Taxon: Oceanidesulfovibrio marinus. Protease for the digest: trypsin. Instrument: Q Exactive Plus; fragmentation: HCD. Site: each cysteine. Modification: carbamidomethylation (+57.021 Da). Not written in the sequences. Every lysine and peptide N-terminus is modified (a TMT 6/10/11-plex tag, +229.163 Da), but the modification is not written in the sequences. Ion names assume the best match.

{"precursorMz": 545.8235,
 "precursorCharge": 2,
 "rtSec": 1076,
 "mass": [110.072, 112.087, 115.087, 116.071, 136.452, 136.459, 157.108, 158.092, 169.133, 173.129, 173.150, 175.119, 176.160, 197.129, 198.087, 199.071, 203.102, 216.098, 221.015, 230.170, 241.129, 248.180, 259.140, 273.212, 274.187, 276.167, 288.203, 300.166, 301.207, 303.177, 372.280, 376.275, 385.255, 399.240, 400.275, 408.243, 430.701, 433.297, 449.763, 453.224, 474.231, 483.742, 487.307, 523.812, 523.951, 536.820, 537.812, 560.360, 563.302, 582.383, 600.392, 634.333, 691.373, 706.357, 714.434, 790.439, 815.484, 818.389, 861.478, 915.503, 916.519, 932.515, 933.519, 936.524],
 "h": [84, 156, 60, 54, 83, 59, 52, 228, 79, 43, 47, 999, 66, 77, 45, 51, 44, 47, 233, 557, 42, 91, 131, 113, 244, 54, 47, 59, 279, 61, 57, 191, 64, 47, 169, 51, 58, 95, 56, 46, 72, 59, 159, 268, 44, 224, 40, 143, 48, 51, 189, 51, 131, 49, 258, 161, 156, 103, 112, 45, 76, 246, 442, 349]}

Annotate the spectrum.
175.12: y1, 276.17: y2, 691.37: y6, 790.44: y7, 301.21: b1, 400.28: b2, 487.31: b3, 600.39: b4, 714.43: b5, 815.48: b6, 157.11: y1-H2O, 158.09: y1-NH3, 259.14: y2-NH3, 474.23: y4-NH3, 582.38: b4-H2O, 273.21: a1, 372.28: a2, 536.82: parent-H2O++, 198.09: int. NT-H2O, 203.10: int. TT, 216.10: int. NT, 112.09: imm(R-NH3), 230.17: whole tag

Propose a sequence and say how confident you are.
AVSLNTTR (confident, 99%)

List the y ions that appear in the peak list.
y1, y2, y6 and y7.

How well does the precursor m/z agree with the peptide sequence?
The theoretical value, m/z 545.8245, yields a relative error of -1.9 ppm.

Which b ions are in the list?
b1, b2, b3, b4, b5 and b6.